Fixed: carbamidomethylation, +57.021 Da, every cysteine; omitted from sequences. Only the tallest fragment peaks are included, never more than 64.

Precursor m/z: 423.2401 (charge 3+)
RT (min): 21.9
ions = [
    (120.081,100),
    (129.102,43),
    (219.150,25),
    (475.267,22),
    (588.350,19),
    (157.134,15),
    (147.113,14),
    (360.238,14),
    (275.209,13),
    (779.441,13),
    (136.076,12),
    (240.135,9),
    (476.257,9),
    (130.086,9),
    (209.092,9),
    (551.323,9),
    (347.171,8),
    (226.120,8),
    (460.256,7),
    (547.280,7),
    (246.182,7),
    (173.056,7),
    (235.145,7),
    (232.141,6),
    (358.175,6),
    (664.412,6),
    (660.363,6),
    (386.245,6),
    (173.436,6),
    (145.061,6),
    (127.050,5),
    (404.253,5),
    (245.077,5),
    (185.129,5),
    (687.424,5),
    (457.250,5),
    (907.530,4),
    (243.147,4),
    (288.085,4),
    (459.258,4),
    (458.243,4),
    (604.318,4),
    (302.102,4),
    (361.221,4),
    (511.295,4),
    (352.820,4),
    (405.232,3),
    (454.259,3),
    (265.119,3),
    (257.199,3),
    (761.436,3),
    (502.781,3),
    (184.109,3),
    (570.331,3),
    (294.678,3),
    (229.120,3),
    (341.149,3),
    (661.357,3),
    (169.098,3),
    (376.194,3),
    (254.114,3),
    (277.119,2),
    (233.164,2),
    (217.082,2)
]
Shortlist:
1) FVNKDLFEKK (99%)
Modified residues: none
Monoisotopic mass: 1266.6972 Da
Share of listed intensity explained: 50%
Source protein: N-acetyl sugar amidotransferase (HMPREF0397_1941, D5RFF6)
Residues: 351-360
Interpreted peaks: Imm-F (120.081); y1-H2O (129.102); y1-NH3 (130.086); y1 (147.113); a2 (219.150); y2-H2O (257.199); y2 (275.209); int NKD (358.175); y3-H2O (386.245); y3 (404.253); y7^2+ (454.259); y8-NH3^2+ (502.781); y8^2+ (511.295); y4 (551.323); b5 (604.318); y5 (664.412); y6-H2O (761.436); y6 (779.441); y7 (907.530)

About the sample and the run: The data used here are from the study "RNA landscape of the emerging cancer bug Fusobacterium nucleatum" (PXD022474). The sample is from Fusobacterium nucleatum subsp. nucleatum ATCC 23726. Experimental condition: strain: ATCC 23726. Digestion enzyme: trypsin. Spectra from Orbitrap Fusion, fragmentation method HCD.